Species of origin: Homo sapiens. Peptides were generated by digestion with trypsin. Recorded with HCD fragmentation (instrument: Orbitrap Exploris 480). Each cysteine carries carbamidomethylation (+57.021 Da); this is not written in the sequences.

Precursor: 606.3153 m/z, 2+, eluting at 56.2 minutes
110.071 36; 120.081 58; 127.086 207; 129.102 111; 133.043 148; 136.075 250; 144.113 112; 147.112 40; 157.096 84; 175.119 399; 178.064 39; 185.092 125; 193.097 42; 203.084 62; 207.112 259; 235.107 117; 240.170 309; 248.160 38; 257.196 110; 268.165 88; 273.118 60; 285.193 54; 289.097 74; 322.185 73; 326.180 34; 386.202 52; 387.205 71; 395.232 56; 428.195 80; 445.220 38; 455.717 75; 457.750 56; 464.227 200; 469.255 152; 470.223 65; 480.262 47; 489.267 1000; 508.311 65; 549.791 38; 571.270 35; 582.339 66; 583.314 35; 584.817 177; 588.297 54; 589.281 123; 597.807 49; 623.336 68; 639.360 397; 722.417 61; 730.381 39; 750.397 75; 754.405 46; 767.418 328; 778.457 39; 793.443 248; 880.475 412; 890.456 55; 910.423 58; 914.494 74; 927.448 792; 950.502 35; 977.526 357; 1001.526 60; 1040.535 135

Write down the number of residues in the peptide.
A total of 11 residues.

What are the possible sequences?
YAPSGIDIFTK, high

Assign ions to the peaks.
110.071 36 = ?; 120.081 58 = imm. F; 127.086 207 = ?; 129.102 111 = y1-H2O; 133.043 148 = ?; 136.075 250 = imm. Y; 144.113 112 = ?; 147.112 40 = y1; 157.096 84 = ?; 175.119 399 = ?; 178.064 39 = ?; 185.092 125 = ?; 193.097 42 = ?; 203.084 62 = ?; 207.112 259 = a2; 235.107 117 = b2; 240.170 309 = ?; 248.160 38 = y2; 257.196 110 = ?; 268.165 88 = ?; 273.118 60 = ?; 285.193 54 = ?; 289.097 74 = ?; 322.185 73 = ?; 326.180 34 = ?; 386.202 52 = ?; 387.205 71 = ?; 395.232 56 = y3; 428.195 80 = ?; 445.220 38 = ?; 455.717 75 = ?; 457.750 56 = ?; 464.227 200 = ?; 469.255 152 = ?; 470.223 65 = PSGID internal; 480.262 47 = y9-H2O^2+; 489.267 1000 = y9^2+; 508.311 65 = y4; 549.791 38 = ?; 571.270 35 = ?; 582.339 66 = ?; 583.314 35 = ?; 584.817 177 = ?; 588.297 54 = ?; 589.281 123 = ?; 597.807 49 = parent-NH3^2+; 623.336 68 = y5; 639.360 397 = ?; 722.417 61 = ?; 730.381 39 = ?; 750.397 75 = ?; 754.405 46 = ?; 767.418 328 = ?; 778.457 39 = ?; 793.443 248 = y7; 880.475 412 = y8; 890.456 55 = ?; 910.423 58 = ?; 914.494 74 = ?; 927.448 792 = ?; 950.502 35 = ?; 977.526 357 = y9; 1001.526 60 = ?; 1040.535 135 = ?

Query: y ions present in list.
y1, y2, y3, y4, y5, y7, y8 and y9.